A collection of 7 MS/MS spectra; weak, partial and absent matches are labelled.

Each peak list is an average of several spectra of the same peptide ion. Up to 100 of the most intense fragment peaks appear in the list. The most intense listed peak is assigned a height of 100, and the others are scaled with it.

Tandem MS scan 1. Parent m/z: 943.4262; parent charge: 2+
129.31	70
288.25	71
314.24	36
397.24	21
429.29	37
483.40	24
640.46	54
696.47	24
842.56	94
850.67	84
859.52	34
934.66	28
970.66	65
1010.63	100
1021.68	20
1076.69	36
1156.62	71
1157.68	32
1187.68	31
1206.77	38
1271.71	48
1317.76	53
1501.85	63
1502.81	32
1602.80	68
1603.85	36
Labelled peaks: y15++ 850.67, y2+ 288.25, y10+ 1156.62, y14+ 1602.80, y8+ 970.66, y13+ 1501.85, y11+ 1271.71, y14+ M+1 1603.85, y10+ M+1 1157.68, y13+ M+1 1502.81, p-H2O++ 934.66
Peptide matches:
* WPTDDDDAEPLVDEIR [probable]
Share of listed intensity explained: 47%

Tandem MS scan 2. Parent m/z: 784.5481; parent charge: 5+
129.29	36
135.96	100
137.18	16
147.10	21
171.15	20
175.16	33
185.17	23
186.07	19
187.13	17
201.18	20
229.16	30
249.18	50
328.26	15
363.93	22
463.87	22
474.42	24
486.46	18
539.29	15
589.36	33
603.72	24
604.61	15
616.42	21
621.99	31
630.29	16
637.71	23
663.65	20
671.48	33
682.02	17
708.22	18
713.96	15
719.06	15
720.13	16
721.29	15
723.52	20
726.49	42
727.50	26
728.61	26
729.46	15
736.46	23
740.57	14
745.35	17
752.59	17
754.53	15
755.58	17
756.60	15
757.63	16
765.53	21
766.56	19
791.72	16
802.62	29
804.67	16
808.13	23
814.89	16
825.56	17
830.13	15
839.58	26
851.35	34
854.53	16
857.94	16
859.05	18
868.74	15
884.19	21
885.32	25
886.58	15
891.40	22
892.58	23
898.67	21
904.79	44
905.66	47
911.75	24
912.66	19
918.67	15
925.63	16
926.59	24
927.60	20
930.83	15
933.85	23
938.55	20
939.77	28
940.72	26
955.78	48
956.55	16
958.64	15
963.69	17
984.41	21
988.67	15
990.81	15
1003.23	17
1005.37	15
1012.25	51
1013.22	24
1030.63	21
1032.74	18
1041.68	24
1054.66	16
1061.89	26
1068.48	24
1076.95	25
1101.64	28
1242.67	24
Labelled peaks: a2+ 249.18, y6+ 726.49, y5+ 589.36, b6+ 671.48, y1+ 175.16, y11++ 621.99, y14++ 802.62, b11+ 1101.64, y7+ 839.58, y8+ 926.59, y4+ 474.42, y9+ 1041.68, y11+ 1242.67, y6++ 363.93, b10+ 1030.63, y15++ 884.19, b14++ 719.06
Peptide matches:
* YIAEHGGSTNAFTSSEHTN[+0.9840]FYFDVNSDSLHDALDR [probable]
* YIAEHGGSTN[+0.9840]AFTSSEHTNFYFDVNSDSLHDALDR [unlikely]
* YIAEHGGSTNAFTSSEHTNFYFDVN[+0.9840]SDSLHDALDR [unlikely]
The fragments leave the site open.
Share of listed intensity explained: 21%

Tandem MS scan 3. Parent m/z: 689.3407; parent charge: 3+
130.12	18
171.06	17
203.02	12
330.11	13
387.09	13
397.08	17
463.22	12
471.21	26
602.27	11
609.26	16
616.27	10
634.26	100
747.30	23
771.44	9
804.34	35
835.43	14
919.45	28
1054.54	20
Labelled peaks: y6+ 634.26, y8+ 804.34, y7+ 747.30, y1-NH3+ 130.12, b2-H2O+ 203.02, y6-H2O+ 616.27
Peptide matches:
* YGNPPIYITENGIGDVDTK [possible]

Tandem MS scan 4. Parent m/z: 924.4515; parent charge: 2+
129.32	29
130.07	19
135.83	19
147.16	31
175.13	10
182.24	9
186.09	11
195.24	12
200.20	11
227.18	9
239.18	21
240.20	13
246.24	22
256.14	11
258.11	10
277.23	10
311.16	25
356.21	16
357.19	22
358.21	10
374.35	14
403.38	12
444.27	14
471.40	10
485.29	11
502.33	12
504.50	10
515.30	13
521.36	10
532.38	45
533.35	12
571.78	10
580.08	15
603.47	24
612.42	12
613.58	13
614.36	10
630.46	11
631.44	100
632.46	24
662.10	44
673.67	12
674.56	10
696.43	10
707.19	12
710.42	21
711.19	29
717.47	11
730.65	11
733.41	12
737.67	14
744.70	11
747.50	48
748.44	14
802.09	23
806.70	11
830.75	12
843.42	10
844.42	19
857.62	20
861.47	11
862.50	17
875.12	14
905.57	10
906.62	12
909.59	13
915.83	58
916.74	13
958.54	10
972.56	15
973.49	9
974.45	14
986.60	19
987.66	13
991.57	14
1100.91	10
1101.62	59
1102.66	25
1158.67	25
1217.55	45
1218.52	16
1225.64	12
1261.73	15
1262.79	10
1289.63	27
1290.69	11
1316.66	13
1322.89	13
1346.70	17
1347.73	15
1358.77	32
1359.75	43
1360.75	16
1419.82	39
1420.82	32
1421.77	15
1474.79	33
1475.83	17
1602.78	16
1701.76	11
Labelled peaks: b5+ 631.44, b9+ 1101.62, p-H2O++ 915.83, y7+ 747.50, b4+ 532.38, y11+ 1217.55, b13+ 1474.79, y1+ 147.16, b11+ 1289.63, b10+ 1158.67, b9+ M+1 1102.66, a5+ 603.47, b5+ M+1 632.46, y2+ 246.24, b2-NH3+ 239.18, b6-H2O+ 710.42, b7+ 857.62, b8+ 986.60, b13+ M+1 1475.83, y8+ 862.50, b12+ 1346.70, b14+ 1602.78, y11+ M+1 1218.52, b12+ M+1 1347.73, y9+ 991.57, y3+ 374.35, y7+ M+1 748.44, y15++ 875.12, b4-NH3+ 515.30, y12+ 1316.66, b8+ M+1 987.66, y4+ 502.33, b3+ 403.38, b4+ M+1 533.35, b11+ M+1 1290.69, b15+ 1701.76, b2+ 256.14, a8+ 958.54
Peptide matches:
* VRFEVPEEDGMGQQVK [confident]
Share of listed intensity explained: 49%

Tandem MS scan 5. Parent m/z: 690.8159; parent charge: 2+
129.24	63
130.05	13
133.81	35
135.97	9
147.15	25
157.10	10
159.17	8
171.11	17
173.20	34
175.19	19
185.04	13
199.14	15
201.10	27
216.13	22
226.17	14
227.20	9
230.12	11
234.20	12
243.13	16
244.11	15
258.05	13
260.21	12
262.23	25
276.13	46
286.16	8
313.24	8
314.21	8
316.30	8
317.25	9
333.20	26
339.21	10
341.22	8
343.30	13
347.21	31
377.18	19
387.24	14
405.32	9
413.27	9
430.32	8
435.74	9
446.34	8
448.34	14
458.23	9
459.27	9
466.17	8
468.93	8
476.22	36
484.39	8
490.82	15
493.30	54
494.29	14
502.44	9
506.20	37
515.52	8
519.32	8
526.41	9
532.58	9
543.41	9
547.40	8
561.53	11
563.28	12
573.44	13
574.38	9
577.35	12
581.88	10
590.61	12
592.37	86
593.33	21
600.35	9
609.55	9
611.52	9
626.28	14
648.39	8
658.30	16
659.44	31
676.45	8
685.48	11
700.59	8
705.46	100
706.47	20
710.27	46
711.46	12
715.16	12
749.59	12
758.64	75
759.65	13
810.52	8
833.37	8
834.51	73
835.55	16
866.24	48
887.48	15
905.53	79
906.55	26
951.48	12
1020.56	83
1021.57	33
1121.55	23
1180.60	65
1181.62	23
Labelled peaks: y6+ 705.46, y5+ 592.37, y9+ 1020.56, y8+ 905.53, y7+ 834.51, y10+ 1180.60, y4+ 493.30, b4+ 476.22, a2+ 173.20, y9+ M+1 1021.57, b2+ 201.10, y8+ M+1 906.55, a3+ or y3+ 333.20, y2+ 262.23, y10+ M+1 1181.62, y5+ M+1 593.33, y6+ M+1 706.47, y1+ 175.19, y7+ M+1 835.55, b6-H2O+ 658.30, y8-H2O+ 887.48, a4+ 448.34, y4+ M+1 494.29, b3-H2O+ 343.30, b4-H2O+ 458.23, b6+ 676.45, a5+ 519.32, b5+ 547.40
Peptide matches:
* VTC[+57.0215]DAEIVC[+57.0215]ASR [confident]
Share of listed intensity explained: 46%

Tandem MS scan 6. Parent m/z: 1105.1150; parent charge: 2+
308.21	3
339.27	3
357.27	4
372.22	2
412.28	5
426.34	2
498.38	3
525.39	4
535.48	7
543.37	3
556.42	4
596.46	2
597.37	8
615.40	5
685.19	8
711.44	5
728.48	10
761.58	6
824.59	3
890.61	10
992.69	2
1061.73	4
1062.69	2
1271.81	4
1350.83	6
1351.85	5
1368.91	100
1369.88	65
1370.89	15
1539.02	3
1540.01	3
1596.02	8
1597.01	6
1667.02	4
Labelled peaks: y13+ 1368.91, y13+ M+1 1369.88, b8+ 728.48, y16+ 1596.02, b6-NH3+ 597.37, y13++ 685.19, y13-H2O+ 1350.83, y16+ M+1 1597.01, b8-NH3+ 711.44, y17+ 1667.02, y12+ 1271.81, y10+ 1061.73, b5-H2O+ 525.39, b5+ 543.37, y15+ M+1 1540.01, y15+ 1539.02, b6-H2O+ 596.46, y10+ M+1 1062.69
Peptide matches:
* WAITAAGGIPPLVQILETGSSK [probable]
Share of listed intensity explained: 76%

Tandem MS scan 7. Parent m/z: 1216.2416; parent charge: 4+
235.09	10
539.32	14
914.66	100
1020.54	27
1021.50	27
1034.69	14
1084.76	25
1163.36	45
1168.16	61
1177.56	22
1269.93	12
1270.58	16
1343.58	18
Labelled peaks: y15++ 1034.69
Peptide matches:
* YW[+15.9949]C[+57.0215]FIFIC[+57.0215]SFDYWC[+57.0215]FYFIC[+57.0215]SFDYW[+15.9949]C[+57.0215]FYFIC[+57.0215]SNDK [unlikely]
* YWC[+57.0215]FIFIC[+57.0215]SFDYW[+15.9949]C[+57.0215]FYFIC[+57.0215]SFDYW[+15.9949]C[+57.0215]FYFIC[+57.0215]SNDK [unlikely]
* YW[+15.9949]C[+57.0215]FIFIC[+57.0215]SFDYW[+15.9949]C[+57.0215]FYFIC[+57.0215]SFDYWC[+57.0215]FYFIC[+57.0215]SNDK [unlikely]
The fragments leave the site open.

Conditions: The material is from Zea mays. Fragmented by HCD. The fragment scans are low resolution (about ±0.5 m/z).